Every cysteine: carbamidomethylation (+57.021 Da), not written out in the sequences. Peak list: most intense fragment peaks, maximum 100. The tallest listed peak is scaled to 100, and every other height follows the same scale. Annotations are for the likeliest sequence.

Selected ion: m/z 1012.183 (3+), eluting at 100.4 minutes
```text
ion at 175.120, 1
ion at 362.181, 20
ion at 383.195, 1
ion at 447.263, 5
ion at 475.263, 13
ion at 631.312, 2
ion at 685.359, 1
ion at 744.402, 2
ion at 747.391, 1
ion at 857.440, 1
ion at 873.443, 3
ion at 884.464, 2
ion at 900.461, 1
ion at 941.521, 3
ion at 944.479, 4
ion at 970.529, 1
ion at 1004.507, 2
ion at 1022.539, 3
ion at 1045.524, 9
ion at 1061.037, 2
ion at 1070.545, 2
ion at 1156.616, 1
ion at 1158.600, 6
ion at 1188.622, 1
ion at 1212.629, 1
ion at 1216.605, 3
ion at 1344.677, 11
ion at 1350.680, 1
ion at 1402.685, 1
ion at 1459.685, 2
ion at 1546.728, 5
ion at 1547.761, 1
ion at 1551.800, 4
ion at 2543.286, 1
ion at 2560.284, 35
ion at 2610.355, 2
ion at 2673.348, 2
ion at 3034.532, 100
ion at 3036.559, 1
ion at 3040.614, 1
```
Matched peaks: 175.120 -> y1 +R | 631.312 -> y5 | 744.402 -> y6 +I | 873.443 -> y7 +E | 944.479 -> y8 +A | 1045.524 -> y9 +T | 1158.600 -> y10 +I | 1344.677 -> y12 +GE | 1459.685 -> y13 +D | 1546.728 -> y14 +S | 2560.284 -> y24 | 2673.348 -> y25 +I | 362.181 -> b3 +[Gln->pyro-Glu]-QLH | 475.263 -> b4 +I | 857.440 -> b8 | 970.529 -> b9 +I | 1156.616 -> b11 +SV | 2543.286 -> y24-NH3 | 3034.532 -> precursor
First choice: [Gln->pyro-Glu]-QLHIPLGDISVGKFSDGEITAEINENVR
Est. probability: 0.99
Theoretical neutral mass: 3033.5407 Da | Observed mass: 3033.527 Da

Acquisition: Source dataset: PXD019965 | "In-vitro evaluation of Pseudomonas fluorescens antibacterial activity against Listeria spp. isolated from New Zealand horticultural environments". Organism of origin: Pseudomonas fluorescens. Conditions of this sample: material: cells; medium: BHI broth; time: 24 h growth; extract: whole-cell lysate, tryptic digest. Digested with trypsin. The instrument was TripleTOF 6600.